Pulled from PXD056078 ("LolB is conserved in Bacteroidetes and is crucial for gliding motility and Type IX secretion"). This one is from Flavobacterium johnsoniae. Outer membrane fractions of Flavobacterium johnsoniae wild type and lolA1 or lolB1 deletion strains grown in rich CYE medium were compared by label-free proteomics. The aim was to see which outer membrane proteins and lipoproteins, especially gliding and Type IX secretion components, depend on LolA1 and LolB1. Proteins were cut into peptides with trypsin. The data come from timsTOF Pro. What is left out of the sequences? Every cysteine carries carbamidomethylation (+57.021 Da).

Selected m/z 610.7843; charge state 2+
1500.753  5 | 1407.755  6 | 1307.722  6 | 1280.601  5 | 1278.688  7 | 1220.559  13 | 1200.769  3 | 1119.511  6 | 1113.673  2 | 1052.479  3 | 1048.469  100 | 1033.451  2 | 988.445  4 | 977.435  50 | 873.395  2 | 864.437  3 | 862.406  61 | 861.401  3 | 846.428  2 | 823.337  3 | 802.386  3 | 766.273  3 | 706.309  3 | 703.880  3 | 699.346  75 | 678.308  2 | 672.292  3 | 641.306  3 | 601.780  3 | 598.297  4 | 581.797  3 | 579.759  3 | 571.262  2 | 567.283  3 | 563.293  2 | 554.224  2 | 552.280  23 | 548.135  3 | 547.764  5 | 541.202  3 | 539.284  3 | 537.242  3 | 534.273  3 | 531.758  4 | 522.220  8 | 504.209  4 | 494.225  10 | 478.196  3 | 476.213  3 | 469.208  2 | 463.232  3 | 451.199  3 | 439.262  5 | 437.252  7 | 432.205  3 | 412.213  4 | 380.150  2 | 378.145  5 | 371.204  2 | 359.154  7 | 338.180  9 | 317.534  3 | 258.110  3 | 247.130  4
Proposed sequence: TAADYFDVYR, near certain
Monoisotopic mass: 1219.5510 Da | Error: +2.5 ppm | Share of listed intensity explained: 71% | Cleavages seen: 8 of 9 | Residues the ladder does not order: Y9-R10
Explained peaks: 1048.469 is y8 | 699.346 is y5 | 862.406 is y6 | 977.435 is y7 | 552.280 is y4 | 1220.559 is prec | 494.225 is a5 | 338.180 is y2 | 522.220 is b5 | 359.154 is b4 | 437.252 is y3 | 1119.511 is y9 | 504.209 is b5-H2O | 601.780 is prec-H2O^2 | 534.273 is y4-H2O | 258.110 is internal-AAD